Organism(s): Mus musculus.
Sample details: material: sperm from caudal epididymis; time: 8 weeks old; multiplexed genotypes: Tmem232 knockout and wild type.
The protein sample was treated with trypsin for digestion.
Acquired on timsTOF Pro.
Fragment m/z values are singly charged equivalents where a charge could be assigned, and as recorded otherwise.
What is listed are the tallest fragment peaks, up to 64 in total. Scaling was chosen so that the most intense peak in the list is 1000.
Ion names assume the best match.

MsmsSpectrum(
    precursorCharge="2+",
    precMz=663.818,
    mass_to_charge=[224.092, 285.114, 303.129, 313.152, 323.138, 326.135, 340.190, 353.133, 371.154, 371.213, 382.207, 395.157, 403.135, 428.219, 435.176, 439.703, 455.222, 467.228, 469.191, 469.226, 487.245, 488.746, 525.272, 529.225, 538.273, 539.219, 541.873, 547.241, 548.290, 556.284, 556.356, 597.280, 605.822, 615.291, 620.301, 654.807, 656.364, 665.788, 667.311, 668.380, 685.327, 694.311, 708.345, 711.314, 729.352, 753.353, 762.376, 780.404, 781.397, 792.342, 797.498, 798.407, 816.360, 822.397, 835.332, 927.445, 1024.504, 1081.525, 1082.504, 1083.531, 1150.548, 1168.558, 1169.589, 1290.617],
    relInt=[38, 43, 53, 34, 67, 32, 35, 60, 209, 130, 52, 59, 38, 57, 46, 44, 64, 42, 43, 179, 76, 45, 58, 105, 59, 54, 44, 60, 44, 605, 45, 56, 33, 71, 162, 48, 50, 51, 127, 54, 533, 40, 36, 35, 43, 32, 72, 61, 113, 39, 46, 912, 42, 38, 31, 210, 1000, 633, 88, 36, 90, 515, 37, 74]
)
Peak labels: b4 303.129; int(ASGP) 313.152; int(SGPE) 371.154; y4 428.219; y9-H2O^2+ 455.222; int(PELE) 469.226; b6 529.225; y6-H2O 538.273; b12^2+ 547.241; y6 556.284; y13^2+ 620.301; p-H2O^2+ 654.807; y7-H2O 667.311; y7 685.327; y8-H2O 780.404; y8 798.407; y9 927.445; y10 1024.504; y11 1081.525; y12-H2O 1150.548; y12 1168.558
Top candidate: SASGPELEGAGHSK [99%]
Modifications: none | Molecular formula: C54H87N17O22 | Calculated monoisotopic mass: 1325.6212 Da | Explained intensity: 72% | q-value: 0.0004 | Protein's organism: Mus musculus | Observed mass: 1325.621 Da | Cleavage: one end was not made by the enzyme | Order taken from the database: G9-A10, G11-H12, S13-K14